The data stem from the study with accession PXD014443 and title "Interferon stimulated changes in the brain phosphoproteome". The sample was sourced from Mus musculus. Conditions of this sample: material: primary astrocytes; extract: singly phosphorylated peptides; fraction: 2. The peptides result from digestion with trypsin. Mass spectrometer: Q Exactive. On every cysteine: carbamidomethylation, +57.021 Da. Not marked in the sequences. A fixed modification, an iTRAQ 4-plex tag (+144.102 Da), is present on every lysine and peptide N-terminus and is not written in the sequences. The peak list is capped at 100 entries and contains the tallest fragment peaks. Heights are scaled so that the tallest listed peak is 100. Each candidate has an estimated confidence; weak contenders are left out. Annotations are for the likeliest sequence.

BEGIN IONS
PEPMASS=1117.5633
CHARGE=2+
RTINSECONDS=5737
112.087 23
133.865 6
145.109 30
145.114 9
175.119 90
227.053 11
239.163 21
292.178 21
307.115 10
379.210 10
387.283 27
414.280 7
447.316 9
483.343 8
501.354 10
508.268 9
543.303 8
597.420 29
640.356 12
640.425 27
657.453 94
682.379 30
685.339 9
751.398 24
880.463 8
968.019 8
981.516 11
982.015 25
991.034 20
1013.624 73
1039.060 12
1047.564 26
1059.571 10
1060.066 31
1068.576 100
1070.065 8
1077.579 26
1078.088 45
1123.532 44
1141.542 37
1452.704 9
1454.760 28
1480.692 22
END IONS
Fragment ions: 1068.576 = p-H3PO4++; 657.453 = y4+; 175.119 = y1+; 1013.624 = y7+; 1123.532 = b8-H3PO4+; 682.379 = b4+; 145.109 = intact tag; 1454.760 = y11-H3PO4+; 640.425 = y4-NH3+; 982.015 = b14-H3PO4++ isotope; 751.398 = b5-H3PO4+; 112.087 = R-NH3 immonium; 292.178 = b1+; 981.516 = b14-H3PO4++; 379.210 = b2+; 508.268 = b3-H2O+; 447.316 = y2+; 483.343 = int. PIK
Potential peptides: {"FSFRS(+79.97)QEDLNEPIKR": "firm, 99%"}
Mods: phosphorylation on S5
Molecular formula: C90[13C]6H153N26[15N]2O31P
Precursor mass error: -0.7 ppm
Explained intensity: 61%
Bonds covered: 7 of 14
Source protein: CLIP-associating protein 1 (Clasp1, Q80TV8)
Protein positions: 1189-1203
Neutral mass: 2233.112 Da
Order not fixed by the main ion series: F3-R4, S5-D8, L9-E11, P12-I13